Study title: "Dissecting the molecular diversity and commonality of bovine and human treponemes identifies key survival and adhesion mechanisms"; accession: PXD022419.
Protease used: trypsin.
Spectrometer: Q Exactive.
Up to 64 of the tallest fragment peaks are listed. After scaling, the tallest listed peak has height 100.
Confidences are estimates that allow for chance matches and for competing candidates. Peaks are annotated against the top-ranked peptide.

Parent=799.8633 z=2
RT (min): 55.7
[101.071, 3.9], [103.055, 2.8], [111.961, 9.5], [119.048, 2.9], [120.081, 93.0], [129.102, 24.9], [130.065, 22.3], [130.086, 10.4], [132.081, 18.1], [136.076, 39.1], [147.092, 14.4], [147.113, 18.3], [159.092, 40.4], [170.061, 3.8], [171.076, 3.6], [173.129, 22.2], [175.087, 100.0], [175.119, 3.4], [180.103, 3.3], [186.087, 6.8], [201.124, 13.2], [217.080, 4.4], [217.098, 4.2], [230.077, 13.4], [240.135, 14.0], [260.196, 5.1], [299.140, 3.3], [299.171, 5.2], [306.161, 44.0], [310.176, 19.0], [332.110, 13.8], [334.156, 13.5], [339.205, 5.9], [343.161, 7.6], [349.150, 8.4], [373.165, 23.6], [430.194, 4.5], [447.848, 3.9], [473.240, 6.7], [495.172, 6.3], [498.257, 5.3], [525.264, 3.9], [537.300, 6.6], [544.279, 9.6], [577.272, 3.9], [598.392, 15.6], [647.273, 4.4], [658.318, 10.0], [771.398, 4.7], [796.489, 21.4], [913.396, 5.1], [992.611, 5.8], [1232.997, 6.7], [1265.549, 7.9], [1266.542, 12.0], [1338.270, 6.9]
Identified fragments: 147.113 = y1, 310.176 = y2, 473.240 = y3, 544.279 = y4, 658.318 = y5, 771.398 = y6, 1265.549 = y10, 334.156 = b2, 129.102 = y1-H2O, 130.086 = y1-NH3, 306.161 = a2, 299.171 = int INA, 332.110 = int SED, 349.150 = int NAY, 495.172 = int SEDY, 120.081 = imm(F), 136.076 = imm(Y), 159.092 = imm(W), 1266.542 = y10 M+1
First choice: FWSEDYINAYYK
Estimated probability: 99%
Also possible: none close
Mods: none; Formula: C78H99N15O22; Monoisotopic mass: 1597.7089 Da; Error: +2.0 ppm; Intensity explained: 49%; Bonds covered: 7 of 11; From protein: Chemotaxis protein CheW (cheW-1, S6A3I6); Neutral mass: 1597.712 Da